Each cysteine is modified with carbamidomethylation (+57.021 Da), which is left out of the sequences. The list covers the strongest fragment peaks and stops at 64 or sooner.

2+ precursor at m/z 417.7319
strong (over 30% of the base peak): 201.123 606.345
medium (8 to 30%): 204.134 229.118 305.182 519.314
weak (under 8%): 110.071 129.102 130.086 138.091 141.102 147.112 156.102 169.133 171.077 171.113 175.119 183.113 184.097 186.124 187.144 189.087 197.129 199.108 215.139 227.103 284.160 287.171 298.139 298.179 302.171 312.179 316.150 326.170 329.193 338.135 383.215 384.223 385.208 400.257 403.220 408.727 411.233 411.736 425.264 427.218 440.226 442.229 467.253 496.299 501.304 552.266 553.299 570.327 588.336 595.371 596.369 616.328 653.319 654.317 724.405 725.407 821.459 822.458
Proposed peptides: {"DLSTLTGK": 0.99}
Molecular formula: C35H63N9O14
Backbone bonds with an ion: 5 of 7
Species: Homo sapiens
Precursor neutral mass: 833.449 Da
Residues the ladder does not order: D1-L2, T4-L5
Peaks accounted for:
129.102	y1-H2O
130.086	y1-NH3
147.112	y1
171.077	internal ST-H2O
186.124	y2-H2O
187.144	internal TL-CO
189.087	internal ST
197.129	internal TL-H2O
201.123	a2
204.134	y2
215.139	internal TL
229.118	b2
284.160	internal LST-H2O
287.171	y3-H2O
298.139	b3-H2O
302.171	internal LST
305.182	y3
316.150	b3
400.257	y4-H2O
403.220	internal STLT
408.727	precursor-H2O^2
501.304	y5-H2O
519.314	y5
588.336	y6-H2O
606.345	y6

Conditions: The sample is from Homo sapiens. Acquired with HCD fragmentation.